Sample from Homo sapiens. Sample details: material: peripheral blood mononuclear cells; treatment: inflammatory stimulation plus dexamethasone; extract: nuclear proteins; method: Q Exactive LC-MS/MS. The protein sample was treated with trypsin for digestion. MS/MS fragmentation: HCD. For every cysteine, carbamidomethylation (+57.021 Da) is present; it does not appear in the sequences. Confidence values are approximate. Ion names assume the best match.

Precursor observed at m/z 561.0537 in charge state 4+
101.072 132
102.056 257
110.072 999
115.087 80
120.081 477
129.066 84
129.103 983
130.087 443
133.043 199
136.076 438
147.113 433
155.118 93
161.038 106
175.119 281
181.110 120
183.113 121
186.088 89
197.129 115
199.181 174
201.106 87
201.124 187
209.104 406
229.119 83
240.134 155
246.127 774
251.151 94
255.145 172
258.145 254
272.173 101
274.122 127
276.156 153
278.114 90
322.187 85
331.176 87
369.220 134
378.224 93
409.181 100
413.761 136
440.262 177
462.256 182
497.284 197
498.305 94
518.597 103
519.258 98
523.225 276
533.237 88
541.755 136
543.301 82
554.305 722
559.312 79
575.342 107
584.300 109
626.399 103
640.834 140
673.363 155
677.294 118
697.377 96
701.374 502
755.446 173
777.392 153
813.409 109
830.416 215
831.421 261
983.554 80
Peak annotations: 147.113: y1 | 276.156: y2 | 462.256: y4 | 575.342: y5 | 274.122: b2 | 777.392: b13(2+) | 518.597: b13(3+) | 129.103: y1-H2O | 130.087: y1-NH3 | 258.145: y2-H2O | 133.043: a1 | 246.127: a2 | 322.187: internal IAH | 101.072: imm. Q | 102.056: imm. E | 110.072: imm. H
Proposed sequence: CIAHLHRTELHGQLISVEK
Match confidence: 90%
Alternatives: -
PTMs: only the fixed ones
Formula: C97H161N31O28S
Mass error: +0.4 ppm
Share of listed intensity explained: 40%
Apparently also in the isolation window: LIRDKEVEFGGPAPR [z=3] - 175.119: y1 | 272.173: y2 | 440.262: y4 | 497.284: y5 | 498.305: b4 | 554.305: y6 | 626.399: b5 | 701.374: y7 | 755.446: b6 | 830.416: y8 | 983.554: b8